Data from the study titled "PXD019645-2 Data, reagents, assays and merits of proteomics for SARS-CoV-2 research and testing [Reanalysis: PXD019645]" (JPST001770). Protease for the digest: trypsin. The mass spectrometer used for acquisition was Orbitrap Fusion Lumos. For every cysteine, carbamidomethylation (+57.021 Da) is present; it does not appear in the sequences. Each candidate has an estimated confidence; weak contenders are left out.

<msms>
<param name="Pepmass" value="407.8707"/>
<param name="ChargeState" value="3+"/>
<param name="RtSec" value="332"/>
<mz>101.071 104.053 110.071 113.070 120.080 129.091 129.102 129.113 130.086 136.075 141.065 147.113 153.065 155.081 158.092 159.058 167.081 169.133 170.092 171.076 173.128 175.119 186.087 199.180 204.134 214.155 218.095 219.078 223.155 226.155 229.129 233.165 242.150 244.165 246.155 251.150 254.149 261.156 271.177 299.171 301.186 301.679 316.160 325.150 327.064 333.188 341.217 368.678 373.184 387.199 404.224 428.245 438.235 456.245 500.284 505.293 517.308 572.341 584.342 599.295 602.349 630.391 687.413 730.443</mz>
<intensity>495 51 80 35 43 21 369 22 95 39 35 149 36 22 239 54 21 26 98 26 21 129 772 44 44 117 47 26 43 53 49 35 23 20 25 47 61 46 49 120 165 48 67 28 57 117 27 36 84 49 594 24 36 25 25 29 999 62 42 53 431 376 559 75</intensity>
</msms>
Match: NMDMKPGSTLK
P(correct): 90%
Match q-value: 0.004; Measured neutral mass: 1220.590 Da
Interpreted peaks:
- 147.11: y1
- 505.29: y5
- 602.35: y6
- 301.68: y6 2+
- 730.44: y7
- 129.10: y1-H2O
- 130.09: y1-NH3
- 584.34: y6-H2O
- 218.10: a2
- 104.05: M immonium